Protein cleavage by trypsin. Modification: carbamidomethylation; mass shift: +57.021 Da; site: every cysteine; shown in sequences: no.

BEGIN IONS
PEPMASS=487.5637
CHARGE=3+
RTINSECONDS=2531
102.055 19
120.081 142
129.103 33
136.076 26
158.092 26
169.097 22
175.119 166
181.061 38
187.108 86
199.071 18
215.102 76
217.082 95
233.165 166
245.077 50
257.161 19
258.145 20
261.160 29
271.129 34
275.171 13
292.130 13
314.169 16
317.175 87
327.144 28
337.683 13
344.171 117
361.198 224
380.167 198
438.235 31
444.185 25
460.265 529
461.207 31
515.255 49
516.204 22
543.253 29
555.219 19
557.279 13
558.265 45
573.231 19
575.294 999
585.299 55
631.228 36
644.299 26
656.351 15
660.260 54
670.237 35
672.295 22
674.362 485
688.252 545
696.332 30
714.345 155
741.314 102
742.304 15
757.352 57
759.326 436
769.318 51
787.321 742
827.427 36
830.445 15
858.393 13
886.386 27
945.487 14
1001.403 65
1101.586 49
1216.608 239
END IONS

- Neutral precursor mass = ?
  Applying (m/z − 1.00728) × 3 yields 1459.669 Da.

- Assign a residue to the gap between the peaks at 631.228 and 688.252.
  With a residue mass of 57.021, glycine (G) matches the gap of 57.024.

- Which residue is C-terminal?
  R, that is, arginine.

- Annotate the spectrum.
  * 175.12 = y1 +R
* 361.20 = y2 +W
* 460.27 = y3 +V
* 575.29 = y4 +D
* 674.36 = y5 +V
* 337.68 = y5(2+)
* 830.45 = y7 +GV
* 945.49 = y8 +D
* 1101.59 = y9 +R
* 1216.61 = y10 +D
* 245.08 = b2 +DE
* 516.20 = b4 +DR
* 631.23 = b5 +D
* 688.25 = b6 +G
* 787.32 = b7 +V
* 886.39 = b8 +V
* 158.09 = y1-17
* 344.17 = y2-17
* 557.28 = y4-18
* 558.27 = y4-17
* 656.35 = y5-18
* 670.24 = b6-18
* 769.32 = b7-18
* 217.08 = a2
* 660.26 = a6
* 759.33 = a7
* 858.39 = a8
* 187.11 = internal-VD-28
* 215.10 = internal-VD
* 314.17 = internal-VVD
* 444.19 = internal-DRDG
* 102.06 = immonium E

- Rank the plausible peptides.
  DEDRDGVVDVWR
Confidence: very high
Not ruled out: none close
Likely interfering peptide: FIEFYQK (2+, m/z 487.75): b2 261.16, y2 275.17, y3 438.24, y4 585.30, y5 714.35, y6 827.43